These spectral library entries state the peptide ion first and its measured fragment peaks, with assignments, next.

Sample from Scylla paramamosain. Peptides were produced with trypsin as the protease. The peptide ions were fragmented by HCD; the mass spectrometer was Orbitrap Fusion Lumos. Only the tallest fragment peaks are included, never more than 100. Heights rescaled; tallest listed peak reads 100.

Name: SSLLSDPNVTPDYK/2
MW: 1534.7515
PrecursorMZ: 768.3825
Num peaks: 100
102.0550 5
110.0713 39
120.0808 16
127.0866 11
129.0658 4
129.1023 26 y1-18
130.0862 6 y1-17
136.0757 28 Imm-Y
143.1179 6
147.0764 6 a2
147.1128 15 y1
155.0812 4
157.0608 11 b2-18
158.0923 4
166.0861 3
167.0815 4
171.1126 6 TP-28 internal
173.1284 12 SL-28 internal
175.0712 14 b2
175.1189 21
178.3003 12
178.3070 12
182.0447 4
182.0810 4
183.1131 5 SL-18 internal
184.1080 4 PN-28 internal
185.0919 9 DP-28 internal
187.1440 4
195.0763 4
197.1281 3
199.1075 5 TP internal
199.1805 15 LL-28 internal
201.1232 16 SL internal
212.1029 46 PN internal
213.0869 31 DP internal
215.1387 7
226.0822 5
227.1752 7 LL internal
235.1191 5
242.1497 5
243.1338 5
244.0928 3
252.1339 4
262.1513 4
263.0696 5
266.1499 6
270.1086 4
270.1449 82 b3-18
279.1340 24
283.1287 4
283.1762 6
288.1553 25 b3
290.0803 3
292.1656 10 y2-18
296.0884 5
297.1559 5 NVT-18 internal
298.1394 6 LSD-18 internal
310.1761 75 y2
311.1712 29 PNV internal
312.1551 3
313.1141 4
314.1343 9 TPD internal
314.2072 5 SLL internal
315.1665 4 NVT internal
316.1507 4 LSD internal
327.1299 8 DPN internal
339.1660 4
348.1554 4
357.1768 4
376.1505 16 PDY internal
377.1124 17
394.1606 3
394.2084 9
395.1925 4
398.2029 5
412.2193 18 PNVT internal
414.1613 4 SDPN internal
425.2029 14 y3
426.1979 11 DPNV internal
449.2024 6
462.2014 7
477.1965 5 TPDY internal
490.1955 3
504.2442 11 y4-18
513.2298 8
522.2551 100 y4
527.2455 5
579.2754 6
605.2911 7 y5-18
623.3029 30 y5
624.2980 6 PNVTPD internal
653.3399 4
704.3643 4 y6-18
722.3715 6 y6
725.3649 4
751.3413 5
836.4145 5 y7
915.4549 6 y8-18
933.4665 40 y8
1135.5253 8 y10
Assignment confidence: confident